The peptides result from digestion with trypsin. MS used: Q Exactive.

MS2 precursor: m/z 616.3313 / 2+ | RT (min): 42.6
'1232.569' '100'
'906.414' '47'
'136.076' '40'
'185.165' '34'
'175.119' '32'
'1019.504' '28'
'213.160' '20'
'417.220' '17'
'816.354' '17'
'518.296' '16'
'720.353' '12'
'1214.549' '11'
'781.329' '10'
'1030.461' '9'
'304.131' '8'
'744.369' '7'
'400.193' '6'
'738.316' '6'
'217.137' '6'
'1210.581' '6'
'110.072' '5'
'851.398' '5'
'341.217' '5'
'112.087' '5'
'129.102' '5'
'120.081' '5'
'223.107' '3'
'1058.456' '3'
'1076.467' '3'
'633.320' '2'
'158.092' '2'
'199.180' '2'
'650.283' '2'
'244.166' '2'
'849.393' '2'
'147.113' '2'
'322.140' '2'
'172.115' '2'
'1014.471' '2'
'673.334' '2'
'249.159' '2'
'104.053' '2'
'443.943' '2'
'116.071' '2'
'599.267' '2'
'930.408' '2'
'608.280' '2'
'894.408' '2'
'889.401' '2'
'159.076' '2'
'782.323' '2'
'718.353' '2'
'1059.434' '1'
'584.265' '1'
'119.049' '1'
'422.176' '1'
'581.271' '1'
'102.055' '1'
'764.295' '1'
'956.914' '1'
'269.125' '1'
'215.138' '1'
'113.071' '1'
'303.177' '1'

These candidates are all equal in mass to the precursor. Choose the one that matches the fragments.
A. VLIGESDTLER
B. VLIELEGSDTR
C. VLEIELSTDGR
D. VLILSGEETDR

A; VLIGESDTLER. The counts of b and y ions that match are 8 for A, 4 for B, 3 for C and 4 for D.

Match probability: 0.99
Fragment assignments: [(175.119, "y1"), (518.296, "y4"), (633.320, "y5"), (720.353, "y6"), (849.393, "y7"), (906.414, "y8"), (1019.504, "y9"), (213.160, "b2"), (158.092, "y1-NH3"), (185.165, "a2"), (102.055, "Imm-E"), (112.087, "Imm-R-NH3")]